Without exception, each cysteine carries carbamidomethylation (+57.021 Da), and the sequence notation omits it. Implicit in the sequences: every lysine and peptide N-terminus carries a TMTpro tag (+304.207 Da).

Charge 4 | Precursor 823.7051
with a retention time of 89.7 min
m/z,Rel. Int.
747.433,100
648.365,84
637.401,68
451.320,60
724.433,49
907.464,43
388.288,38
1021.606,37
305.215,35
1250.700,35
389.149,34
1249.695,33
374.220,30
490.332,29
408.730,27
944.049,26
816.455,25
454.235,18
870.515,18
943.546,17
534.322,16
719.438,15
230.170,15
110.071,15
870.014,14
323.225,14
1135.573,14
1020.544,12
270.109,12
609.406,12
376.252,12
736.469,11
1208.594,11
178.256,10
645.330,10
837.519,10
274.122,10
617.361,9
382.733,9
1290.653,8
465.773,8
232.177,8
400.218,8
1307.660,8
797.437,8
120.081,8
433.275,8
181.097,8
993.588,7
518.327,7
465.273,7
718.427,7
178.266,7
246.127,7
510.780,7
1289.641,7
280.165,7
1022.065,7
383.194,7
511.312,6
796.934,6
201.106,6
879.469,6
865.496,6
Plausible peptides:
- AGTNVCLDATVFGKPMPTVSWK (confidence 0.99)
Molecular formula: C130[13C]21H242N30[15N]6O40S2
Explained intensity: 69%
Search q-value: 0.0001
Protein: Titin (Ttn, A2ASS6)
Precursor neutral mass: 3290.791 Da
Fragment annotation: {"immonium F": 120.08, "internal CL-CO": 246.13, "internal CL": 274.12, "tag ion": 305.22, "b1": 376.25, "internal CLD": 389.15, "b2": 433.28, "y1": 451.32, "internal GK": 490.33, "b3": 534.32, "y2": 637.40, "b4": 648.37, "internal GKPM": 718.43, "a5": 719.44, "y3": 724.43, "internal VFGK": 736.47, "b5": 747.43, "y10++": 870.01, "y10++ isotope": 870.52, "a6": 879.47, "b6": 907.46, "y11++": 943.55, "y11++ isotope": 944.05, "b7": 1020.54, "y6": 1021.61, "b14++": 1022.07, "b8": 1135.57, "y8": 1249.70, "y8 isotope": 1250.70, "b10-H2O": 1289.64, "b10-H2O isotope": 1290.65, "b10": 1307.66}

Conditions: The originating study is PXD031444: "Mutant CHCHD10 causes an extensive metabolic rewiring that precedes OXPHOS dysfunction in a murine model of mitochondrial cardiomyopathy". The sample was obtained from Mus musculus. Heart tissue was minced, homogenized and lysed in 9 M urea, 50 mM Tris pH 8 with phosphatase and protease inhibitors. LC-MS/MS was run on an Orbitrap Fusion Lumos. Experimental condition: material: heart. Proteolysis was carried out with trypsin. Instrument: Orbitrap Fusion Lumos (fragmentation by HCD).